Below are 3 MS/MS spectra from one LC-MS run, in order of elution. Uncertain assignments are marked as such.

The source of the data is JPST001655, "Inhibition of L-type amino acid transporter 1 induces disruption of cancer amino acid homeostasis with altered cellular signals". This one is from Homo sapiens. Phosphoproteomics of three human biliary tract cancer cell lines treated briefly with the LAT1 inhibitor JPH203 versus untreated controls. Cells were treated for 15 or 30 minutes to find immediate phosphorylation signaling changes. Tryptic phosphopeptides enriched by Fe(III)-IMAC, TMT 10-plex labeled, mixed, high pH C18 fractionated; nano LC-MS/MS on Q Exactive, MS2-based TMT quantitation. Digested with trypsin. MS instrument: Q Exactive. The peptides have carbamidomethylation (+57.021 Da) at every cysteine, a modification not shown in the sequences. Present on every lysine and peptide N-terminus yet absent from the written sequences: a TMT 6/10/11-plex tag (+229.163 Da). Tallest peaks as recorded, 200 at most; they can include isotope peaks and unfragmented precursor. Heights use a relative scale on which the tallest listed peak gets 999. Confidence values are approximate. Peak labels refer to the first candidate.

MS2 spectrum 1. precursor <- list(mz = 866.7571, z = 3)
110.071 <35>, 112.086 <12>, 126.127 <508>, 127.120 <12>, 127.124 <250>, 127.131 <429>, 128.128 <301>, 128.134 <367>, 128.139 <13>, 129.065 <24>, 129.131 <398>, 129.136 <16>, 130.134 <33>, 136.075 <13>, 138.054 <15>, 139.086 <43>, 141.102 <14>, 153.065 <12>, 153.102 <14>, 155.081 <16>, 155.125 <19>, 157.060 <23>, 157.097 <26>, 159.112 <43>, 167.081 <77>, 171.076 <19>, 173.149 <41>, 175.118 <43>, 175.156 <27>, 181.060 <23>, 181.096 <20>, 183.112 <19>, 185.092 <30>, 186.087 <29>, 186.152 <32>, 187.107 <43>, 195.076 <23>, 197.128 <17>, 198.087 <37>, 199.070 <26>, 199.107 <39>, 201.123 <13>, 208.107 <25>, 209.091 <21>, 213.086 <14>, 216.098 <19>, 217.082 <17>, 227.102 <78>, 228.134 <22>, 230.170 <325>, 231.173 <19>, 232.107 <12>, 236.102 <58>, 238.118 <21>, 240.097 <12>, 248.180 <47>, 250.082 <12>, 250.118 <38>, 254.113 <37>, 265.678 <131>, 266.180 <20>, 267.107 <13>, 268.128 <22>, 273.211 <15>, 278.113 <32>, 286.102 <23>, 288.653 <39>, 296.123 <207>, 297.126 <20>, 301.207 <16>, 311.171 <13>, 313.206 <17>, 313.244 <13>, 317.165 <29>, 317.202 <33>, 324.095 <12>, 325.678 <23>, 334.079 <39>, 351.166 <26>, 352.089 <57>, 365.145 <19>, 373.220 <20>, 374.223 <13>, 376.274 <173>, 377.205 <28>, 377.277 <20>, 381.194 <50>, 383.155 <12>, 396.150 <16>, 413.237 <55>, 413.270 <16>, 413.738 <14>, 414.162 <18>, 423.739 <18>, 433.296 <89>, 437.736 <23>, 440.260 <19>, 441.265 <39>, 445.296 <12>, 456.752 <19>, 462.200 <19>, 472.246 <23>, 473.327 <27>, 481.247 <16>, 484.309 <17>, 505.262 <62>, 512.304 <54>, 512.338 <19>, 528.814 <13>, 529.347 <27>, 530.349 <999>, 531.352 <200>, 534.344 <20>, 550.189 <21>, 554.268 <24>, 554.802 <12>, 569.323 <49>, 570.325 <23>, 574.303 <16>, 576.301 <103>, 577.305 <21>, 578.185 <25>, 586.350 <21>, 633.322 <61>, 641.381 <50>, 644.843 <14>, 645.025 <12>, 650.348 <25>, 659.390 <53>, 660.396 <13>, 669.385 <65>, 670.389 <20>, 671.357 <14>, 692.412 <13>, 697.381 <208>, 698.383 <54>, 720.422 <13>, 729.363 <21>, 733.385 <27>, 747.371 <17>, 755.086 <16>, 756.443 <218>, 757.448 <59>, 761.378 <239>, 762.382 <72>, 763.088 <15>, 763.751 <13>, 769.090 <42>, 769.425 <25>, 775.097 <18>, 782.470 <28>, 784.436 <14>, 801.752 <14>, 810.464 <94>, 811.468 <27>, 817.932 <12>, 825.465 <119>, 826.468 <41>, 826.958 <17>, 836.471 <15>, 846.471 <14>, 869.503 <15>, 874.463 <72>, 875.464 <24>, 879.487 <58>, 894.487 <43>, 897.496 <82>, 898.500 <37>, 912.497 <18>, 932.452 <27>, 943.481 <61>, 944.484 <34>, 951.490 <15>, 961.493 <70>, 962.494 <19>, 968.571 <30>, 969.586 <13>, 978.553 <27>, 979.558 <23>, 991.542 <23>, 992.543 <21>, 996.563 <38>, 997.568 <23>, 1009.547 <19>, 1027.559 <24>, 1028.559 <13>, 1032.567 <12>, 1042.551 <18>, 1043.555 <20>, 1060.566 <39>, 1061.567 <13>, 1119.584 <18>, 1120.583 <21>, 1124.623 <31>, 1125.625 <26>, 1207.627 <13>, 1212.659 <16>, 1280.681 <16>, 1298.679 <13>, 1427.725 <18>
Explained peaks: 376.274 y1 +K | 433.296 y2 +G | 530.349 y3 +P | 265.678 y3²⁺ | 659.390 y4 +E | 756.443 y5 +P | 554.268 y8²⁺ +PSS[Phospho] | 377.205 b1 +M[Oxidation] | 505.262 b2 +Q | 576.301 b3 +A | 633.322 b4 +G | 761.378 b5 +Q | 874.463 b6 +I | 961.493 b7 +S | 1060.566 b8 +V | 512.338 y3-H2O | 641.381 y4-H2O | 825.465 y6-H3PO4 | 413.237 y6-H3PO4²⁺ | 912.497 y7-H3PO4 | 456.752 y7-H3PO4²⁺ | 1009.547 y8-H3PO4 | 441.265 b2-CH4SO | 512.304 b3-CH4SO | 569.323 b4-CH4SO | 697.381 b5-CH4SO | 810.464 b6-CH4SO | 897.496 b7-CH4SO | 943.481 b7-H2O | 996.563 b8-CH4SO | 1042.551 b8-H2O | 1124.623 b9-CH4SO | 1298.679 b11-CH4SO | 1427.725 b12-CH4SO | 733.385 a5 | 846.471 a6 | 1032.567 a8 | 129.065 int(AG) | 155.081 int(PG) | 157.097 int(PS-CO) | 159.112 int(SV-CO) | 167.081 int(PS-H2O) | 183.112 int(IS-H2O) | 185.092 int(PS) | 186.087 int(GQ) | 187.107 int(SV) | 198.087 int(QS-H2O) | 199.070 int(SE-H2O) | 199.107 int(EP-CO) | 201.123 int(IS) | 209.091 int(EP-H2O) | 216.098 int(QS) | 217.082 int(SE) | 227.102 int(EP) | 228.134 int(VQ) | 334.079 int(PSS[Phospho]-H2O) | 352.089 int(PSS[Phospho]) | 578.185 int(PSS[Phospho]PE) | 230.170 intact tag | 126.127 reporter ion | 127.120 reporter ion | 127.124 reporter ion | 127.131 reporter ion | 128.128 reporter ion | 128.134 reporter ion | 128.139 reporter ion | 129.131 reporter ion | 129.136 reporter ion | 130.134 reporter ion | 231.173 intact tag isotope | 266.180 y3²⁺ isotope | 377.277 y1 isotope | 413.738 y6-H3PO4²⁺ isotope | 531.352 y3 isotope | 570.325 b4-CH4SO isotope | 577.305 b3 isotope | 660.396 y4 isotope | 698.383 b5-CH4SO isotope | 757.448 y5 isotope | 762.382 b5 isotope | 811.468 b6-CH4SO isotope | 826.468 y6-H3PO4 isotope | 875.464 b6 isotope | 898.500 b7-CH4SO isotope | 944.484 b7-H2O isotope | 962.494 b7 isotope | 997.568 b8-CH4SO isotope | 1043.555 b8-H2O isotope | 1061.567 b8 isotope | 1125.625 b9-CH4SO isotope
Call: M[Oxidation]QAGQISVQSSEPSS[Phospho]PEPGK, very likely, 85%
Modifications: oxidation on M1 and phosphorylation on S15; Molecular formula: C100[13C]8H179N26[15N]2O41PS; Calculated mass: 2597.2450 Da; Source protein: Zinc finger E-box-binding homeobox 1 (ZEB1, P37275); Precursor neutral mass: 2597.249 Da; Stretches of unproven order: Q9-E12, P13-S15

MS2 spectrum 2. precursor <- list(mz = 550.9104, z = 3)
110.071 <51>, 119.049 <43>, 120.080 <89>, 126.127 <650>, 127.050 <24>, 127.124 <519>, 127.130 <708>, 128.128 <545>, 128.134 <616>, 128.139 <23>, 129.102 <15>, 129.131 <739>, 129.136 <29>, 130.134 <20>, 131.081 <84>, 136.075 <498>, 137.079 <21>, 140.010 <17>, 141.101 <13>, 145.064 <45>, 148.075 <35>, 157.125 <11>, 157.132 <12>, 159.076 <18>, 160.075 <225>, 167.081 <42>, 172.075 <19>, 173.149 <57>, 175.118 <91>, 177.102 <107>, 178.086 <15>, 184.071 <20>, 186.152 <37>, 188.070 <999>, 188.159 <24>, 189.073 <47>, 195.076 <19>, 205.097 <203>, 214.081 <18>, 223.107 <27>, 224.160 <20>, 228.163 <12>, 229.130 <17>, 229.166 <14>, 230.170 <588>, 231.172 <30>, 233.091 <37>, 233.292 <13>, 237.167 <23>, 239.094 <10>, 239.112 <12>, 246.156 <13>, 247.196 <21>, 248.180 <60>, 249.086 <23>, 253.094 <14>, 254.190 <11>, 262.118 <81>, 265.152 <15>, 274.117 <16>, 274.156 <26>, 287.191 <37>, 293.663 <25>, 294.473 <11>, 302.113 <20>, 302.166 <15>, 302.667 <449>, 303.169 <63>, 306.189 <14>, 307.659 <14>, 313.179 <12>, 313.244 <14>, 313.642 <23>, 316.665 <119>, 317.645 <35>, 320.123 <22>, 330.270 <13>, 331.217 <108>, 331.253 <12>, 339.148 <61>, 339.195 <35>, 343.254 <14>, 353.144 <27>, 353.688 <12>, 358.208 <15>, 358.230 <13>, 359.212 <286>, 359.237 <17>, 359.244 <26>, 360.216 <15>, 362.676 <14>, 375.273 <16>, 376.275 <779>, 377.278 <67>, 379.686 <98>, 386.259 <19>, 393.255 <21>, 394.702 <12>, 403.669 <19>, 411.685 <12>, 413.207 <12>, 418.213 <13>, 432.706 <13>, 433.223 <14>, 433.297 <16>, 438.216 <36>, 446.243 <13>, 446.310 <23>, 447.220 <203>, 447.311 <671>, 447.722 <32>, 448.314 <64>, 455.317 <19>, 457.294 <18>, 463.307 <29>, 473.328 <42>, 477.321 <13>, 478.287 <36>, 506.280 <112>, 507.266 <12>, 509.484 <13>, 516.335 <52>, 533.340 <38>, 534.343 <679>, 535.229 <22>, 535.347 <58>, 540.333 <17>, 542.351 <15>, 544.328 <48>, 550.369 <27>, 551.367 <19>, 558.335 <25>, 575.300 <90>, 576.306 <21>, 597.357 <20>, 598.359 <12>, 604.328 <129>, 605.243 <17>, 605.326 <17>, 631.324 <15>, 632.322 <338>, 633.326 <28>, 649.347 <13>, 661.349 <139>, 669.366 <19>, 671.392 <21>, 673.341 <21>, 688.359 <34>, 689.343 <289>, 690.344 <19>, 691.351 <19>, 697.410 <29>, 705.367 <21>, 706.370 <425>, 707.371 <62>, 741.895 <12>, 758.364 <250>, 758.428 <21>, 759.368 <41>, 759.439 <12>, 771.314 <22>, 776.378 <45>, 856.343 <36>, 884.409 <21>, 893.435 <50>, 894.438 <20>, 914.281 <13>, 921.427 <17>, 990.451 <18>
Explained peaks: 376.275 y1 +K | 447.311 y2 +A | 224.160 y2²⁺ | 534.343 y3 +S | 697.410 y4 +Y | 432.706 y5²⁺ +S[Phospho] | 921.427 y6 +G | 359.212 b1 +E | 506.280 b2 +F | 516.335 y3-H2O | 575.300 b3-H3PO4 | 632.322 b4-H3PO4 | 689.343 b5-H3PO4 | 856.343 b6-H3PO4 | 331.217 a1 | 478.287 a2 | 131.081 int(SA-CO) | 159.076 int(SA) | 120.080 immonium F | 136.075 immonium Y | 230.170 intact tag | 126.127 reporter ion | 127.124 reporter ion | 127.130 reporter ion | 128.128 reporter ion | 128.134 reporter ion | 128.139 reporter ion | 129.131 reporter ion | 129.136 reporter ion | 130.134 reporter ion | 137.079 immonium Y isotope | 231.172 intact tag isotope | 360.216 b1 isotope | 377.278 y1 isotope | 448.314 y2 isotope | 535.347 y3 isotope | 576.306 b3-H3PO4 isotope | 633.326 b4-H3PO4 isotope | 690.344 b5-H3PO4 isotope
Call: EFS[Phospho]GGS[Phospho]YSAK, toss-up, 60%; else EFS[Phospho]GGSY[Phospho]SAK, long shot, 35%
Source protein: Serine/threonine-protein kinase MRCK alpha (CDC42BPA, Q5VT25); Precursor neutral mass: 1649.709 Da

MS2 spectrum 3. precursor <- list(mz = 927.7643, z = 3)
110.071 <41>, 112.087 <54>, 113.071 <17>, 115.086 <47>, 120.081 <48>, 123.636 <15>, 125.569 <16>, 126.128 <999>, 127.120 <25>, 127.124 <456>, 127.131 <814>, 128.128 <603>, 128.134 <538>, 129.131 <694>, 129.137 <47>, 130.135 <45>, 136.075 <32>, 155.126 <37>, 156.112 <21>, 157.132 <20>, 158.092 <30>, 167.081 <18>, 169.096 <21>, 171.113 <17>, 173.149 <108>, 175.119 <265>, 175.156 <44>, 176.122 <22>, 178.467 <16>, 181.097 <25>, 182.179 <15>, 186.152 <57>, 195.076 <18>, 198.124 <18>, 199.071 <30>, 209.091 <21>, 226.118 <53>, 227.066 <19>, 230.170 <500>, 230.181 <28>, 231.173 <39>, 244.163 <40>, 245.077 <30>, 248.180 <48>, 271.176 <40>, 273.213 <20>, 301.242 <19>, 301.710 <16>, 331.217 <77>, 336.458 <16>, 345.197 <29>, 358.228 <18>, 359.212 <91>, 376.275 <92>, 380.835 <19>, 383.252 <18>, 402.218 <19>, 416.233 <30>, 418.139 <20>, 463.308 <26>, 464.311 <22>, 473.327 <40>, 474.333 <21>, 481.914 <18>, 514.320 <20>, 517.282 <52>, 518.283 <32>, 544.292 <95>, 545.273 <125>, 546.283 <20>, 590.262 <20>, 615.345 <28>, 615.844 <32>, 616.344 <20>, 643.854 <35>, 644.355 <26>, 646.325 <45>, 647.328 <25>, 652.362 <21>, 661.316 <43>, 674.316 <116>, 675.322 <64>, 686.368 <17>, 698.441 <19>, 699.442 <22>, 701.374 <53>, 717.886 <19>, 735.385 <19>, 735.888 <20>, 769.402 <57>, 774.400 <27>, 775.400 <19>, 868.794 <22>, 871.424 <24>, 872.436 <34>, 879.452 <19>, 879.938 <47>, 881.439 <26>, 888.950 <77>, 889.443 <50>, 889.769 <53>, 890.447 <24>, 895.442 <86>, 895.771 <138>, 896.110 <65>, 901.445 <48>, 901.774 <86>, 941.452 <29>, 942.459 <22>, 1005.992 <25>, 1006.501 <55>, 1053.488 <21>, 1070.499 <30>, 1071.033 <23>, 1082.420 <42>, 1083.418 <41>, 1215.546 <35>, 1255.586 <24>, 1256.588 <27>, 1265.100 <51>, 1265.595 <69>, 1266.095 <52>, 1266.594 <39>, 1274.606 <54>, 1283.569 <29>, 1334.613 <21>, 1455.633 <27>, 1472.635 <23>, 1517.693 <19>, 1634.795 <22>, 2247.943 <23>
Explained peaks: 175.119 y1 +R | 941.452 y8 | 1070.499 y9 +E | 359.212 b1 +E | 416.233 b2 +G | 545.273 b3 +E | 674.316 b4 +E | 872.436 b6 +PT | 615.345 b7²⁺ +K | 643.854 b8²⁺ +G | 158.092 y1-NH3 | 271.176 y2-NH3 | 1283.569 y12-H3PO4 | 735.385 b10-H3PO4²⁺ | 331.217 a1 | 517.282 a3 | 646.325 a4 | 112.087 immonium R-NH3 | 120.081 immonium F | 230.170 intact tag | 126.128 reporter ion | 127.120 reporter ion | 127.124 reporter ion | 127.131 reporter ion | 128.128 reporter ion | 128.134 reporter ion | 129.131 reporter ion | 129.137 reporter ion | 130.135 reporter ion | 176.122 y1 isotope | 231.173 intact tag isotope | 518.283 a3 isotope | 615.844 b7²⁺ isotope | 616.344 b7²⁺ 2nd isotope | 644.355 b8²⁺ isotope | 647.328 a4 isotope | 675.322 b4 isotope | 735.888 b10-H3PO4²⁺ isotope | 942.459 y8 isotope
Call: EGEEPTKGNS[Phospho]GSEACTSSFLR, likely, 70%; else EGEEPTKGNSGS[Phospho]EACTSSFLR, long shot, 25%
Source protein: Zinc finger protein 106 (ZNF106, Q9H2Y7); Precursor neutral mass: 2780.271 Da